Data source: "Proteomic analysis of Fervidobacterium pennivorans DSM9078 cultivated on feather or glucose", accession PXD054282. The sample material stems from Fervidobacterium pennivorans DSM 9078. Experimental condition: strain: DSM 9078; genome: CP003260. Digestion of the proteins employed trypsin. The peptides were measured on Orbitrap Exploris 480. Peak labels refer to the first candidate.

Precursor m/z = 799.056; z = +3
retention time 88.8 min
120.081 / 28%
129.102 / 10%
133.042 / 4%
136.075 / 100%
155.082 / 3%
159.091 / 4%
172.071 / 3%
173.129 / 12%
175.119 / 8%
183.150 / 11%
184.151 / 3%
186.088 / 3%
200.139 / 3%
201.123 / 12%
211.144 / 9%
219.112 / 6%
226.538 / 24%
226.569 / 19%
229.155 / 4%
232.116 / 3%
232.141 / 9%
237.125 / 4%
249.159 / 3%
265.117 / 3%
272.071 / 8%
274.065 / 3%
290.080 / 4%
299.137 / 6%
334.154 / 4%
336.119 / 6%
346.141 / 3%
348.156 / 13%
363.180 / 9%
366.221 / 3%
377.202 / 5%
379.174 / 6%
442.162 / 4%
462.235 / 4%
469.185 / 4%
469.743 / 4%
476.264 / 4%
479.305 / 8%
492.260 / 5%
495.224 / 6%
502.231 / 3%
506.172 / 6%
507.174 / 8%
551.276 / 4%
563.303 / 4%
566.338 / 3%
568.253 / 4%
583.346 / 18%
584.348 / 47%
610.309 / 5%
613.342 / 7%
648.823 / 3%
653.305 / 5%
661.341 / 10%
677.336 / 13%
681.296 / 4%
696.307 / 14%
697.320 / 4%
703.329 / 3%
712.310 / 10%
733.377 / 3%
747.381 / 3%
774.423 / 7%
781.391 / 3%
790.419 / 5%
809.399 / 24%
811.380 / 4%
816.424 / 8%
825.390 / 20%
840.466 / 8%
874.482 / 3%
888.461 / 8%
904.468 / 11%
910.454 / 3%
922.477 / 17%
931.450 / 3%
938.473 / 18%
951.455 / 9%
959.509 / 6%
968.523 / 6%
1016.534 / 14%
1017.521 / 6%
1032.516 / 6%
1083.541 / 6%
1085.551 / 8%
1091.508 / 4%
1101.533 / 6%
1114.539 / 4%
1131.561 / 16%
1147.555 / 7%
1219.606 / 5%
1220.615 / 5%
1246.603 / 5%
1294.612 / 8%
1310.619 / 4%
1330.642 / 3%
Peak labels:
m/z 136.075: immonium Y
m/z 155.082: b2-CH4SO
m/z 175.119: y1
m/z 232.141: y2
m/z 336.119: int(YDG)
m/z 363.180: y3
m/z 442.162: int(YYD)
m/z 469.743: b9^2+
m/z 476.264: y4
m/z 551.276: b10^2+
m/z 661.341: y6
m/z 712.310: b7
m/z 774.423: y7
m/z 811.380: b15^2+
m/z 825.390: b8
m/z 874.482: b9-CH4SO
m/z 888.461: y8
m/z 938.473: b9
m/z 951.455: b18-H2O^2+
m/z 959.509: y9
m/z 1016.534: y10
m/z 1083.541: b10-H2O
m/z 1101.533: b10
m/z 1114.539: y11-NH3
m/z 1131.561: y11
m/z 1246.603: b11-H2O
m/z 1294.612: y12
Match: M(+15.99)AHEVGALLYYDGANLNAIMGR, probability 50%; alternatively MAHEVGALLYYDGANLNAIM(+15.99)GR, probability 50%
The fragments leave the site open.
Protein's organism: Fervidobacterium pennivorans